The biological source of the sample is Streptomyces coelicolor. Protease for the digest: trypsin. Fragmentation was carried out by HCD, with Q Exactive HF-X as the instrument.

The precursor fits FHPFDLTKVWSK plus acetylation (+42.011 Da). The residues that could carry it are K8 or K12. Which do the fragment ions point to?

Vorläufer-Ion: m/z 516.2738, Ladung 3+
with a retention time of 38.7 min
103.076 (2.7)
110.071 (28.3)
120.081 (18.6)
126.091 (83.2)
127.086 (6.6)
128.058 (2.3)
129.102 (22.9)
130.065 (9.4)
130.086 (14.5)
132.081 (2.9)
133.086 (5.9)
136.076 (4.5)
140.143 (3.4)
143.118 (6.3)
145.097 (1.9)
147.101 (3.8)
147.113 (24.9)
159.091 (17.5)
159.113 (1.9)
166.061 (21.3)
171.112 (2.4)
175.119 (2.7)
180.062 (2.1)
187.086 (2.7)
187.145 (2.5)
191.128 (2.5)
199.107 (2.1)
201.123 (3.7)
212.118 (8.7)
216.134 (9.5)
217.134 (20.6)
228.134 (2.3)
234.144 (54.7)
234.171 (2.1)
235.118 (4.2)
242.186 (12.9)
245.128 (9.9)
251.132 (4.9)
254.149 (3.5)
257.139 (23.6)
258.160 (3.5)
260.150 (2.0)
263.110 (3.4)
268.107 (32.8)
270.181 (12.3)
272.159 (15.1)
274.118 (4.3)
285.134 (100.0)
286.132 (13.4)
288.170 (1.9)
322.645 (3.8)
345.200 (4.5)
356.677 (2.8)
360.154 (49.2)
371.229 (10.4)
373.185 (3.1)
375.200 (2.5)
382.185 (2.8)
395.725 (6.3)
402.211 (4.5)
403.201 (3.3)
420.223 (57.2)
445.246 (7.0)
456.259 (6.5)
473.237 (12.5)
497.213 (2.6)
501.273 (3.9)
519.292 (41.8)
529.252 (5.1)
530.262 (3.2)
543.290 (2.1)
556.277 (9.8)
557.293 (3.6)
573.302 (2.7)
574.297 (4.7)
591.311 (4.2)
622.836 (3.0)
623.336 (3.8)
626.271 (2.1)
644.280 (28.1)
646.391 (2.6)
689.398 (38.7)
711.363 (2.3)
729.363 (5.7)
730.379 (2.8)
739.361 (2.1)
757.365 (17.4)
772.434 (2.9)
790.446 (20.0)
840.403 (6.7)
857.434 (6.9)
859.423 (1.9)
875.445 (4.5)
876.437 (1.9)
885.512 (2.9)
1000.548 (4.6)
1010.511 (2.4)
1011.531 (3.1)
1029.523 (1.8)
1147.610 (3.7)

Fits K8, not K12: y2 at 234.144, y3 at 420.223 and y4 at 519.292. The modification lies on K8, hence FHPFDLTK(ac)VWSK.

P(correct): 99%
Fragment assignments:
110.071  Imm-H
120.081  Imm-F
126.091  Imm-K(ac)-NH3
129.102  y1-H2O
130.086  y1-NH3
143.118  Imm-K(ac)
147.113  y1
159.091  Imm-W
216.134  y2-H2O
217.134  internal PF-CO
234.144  y2
235.118  internal HP
242.186  internal K(ac)V-CO
245.128  internal PF
254.149  internal TK(ac)-H2O
257.139  a2
260.150  y4++
270.181  internal K(ac)V
272.159  internal TK(ac)
274.118  internal WS
285.134  b2
322.645  b5++
345.200  y5++
360.154  internal PFD
371.229  internal TK(ac)V
373.185  internal VWS
382.185  b3
395.725  y6++
402.211  y3-H2O
403.201  y3-NH3
420.223  y3
456.259  internal K(ac)VW
473.237  internal PFDL
497.213  internal HPFD
519.292  y4
529.252  b4
543.290  internal K(ac)VWS
622.836  y10-H2O++
623.336  y10-H2O++ M+1
626.271  b5-H2O
644.280  b5
689.398  y5
739.361  b6-H2O
757.365  b6
772.434  y6-H2O
790.446  y6
840.403  b7-H2O
885.512  y7-H2O
1000.548  y8-H2O
1010.511  b8-H2O
1147.610  y9-H2O